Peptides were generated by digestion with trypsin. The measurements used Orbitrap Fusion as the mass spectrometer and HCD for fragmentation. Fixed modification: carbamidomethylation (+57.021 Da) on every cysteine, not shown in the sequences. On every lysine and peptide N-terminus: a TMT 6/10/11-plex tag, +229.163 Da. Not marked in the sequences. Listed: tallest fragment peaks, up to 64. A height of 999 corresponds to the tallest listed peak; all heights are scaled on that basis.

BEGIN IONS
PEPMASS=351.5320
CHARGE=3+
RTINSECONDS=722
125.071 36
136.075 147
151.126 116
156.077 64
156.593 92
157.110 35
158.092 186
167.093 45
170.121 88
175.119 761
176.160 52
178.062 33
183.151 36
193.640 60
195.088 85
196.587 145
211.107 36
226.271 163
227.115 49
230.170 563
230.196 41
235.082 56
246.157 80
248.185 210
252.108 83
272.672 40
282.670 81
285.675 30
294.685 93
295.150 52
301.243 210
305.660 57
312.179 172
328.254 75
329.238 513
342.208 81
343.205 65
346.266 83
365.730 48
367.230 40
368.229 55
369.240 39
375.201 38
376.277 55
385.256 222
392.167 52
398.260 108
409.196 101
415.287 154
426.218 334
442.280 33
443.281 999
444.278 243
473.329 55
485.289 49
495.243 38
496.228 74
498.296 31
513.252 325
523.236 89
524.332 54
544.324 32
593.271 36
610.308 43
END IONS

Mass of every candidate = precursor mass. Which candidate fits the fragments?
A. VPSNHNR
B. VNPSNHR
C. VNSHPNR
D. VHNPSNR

B: VNPSNHR. Ion types: b and y; matched: 3 for A, 9 for B, 5 for C and 2 for D.

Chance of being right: 0.99
Matched peaks:
156.593  y2²⁺
157.110  y1-H2O
158.092  y1-NH3
175.119  y1
230.170  cleaved tag
252.108  int. NH
295.150  y2-NH3
301.243  a1
305.660  y5²⁺
312.179  y2
329.238  b1
409.196  y3-NH3
415.287  a2
426.218  y3
443.281  b2
495.243  y4-H2O
496.228  y4-NH3
513.252  y4
593.271  y5-NH3
610.308  y5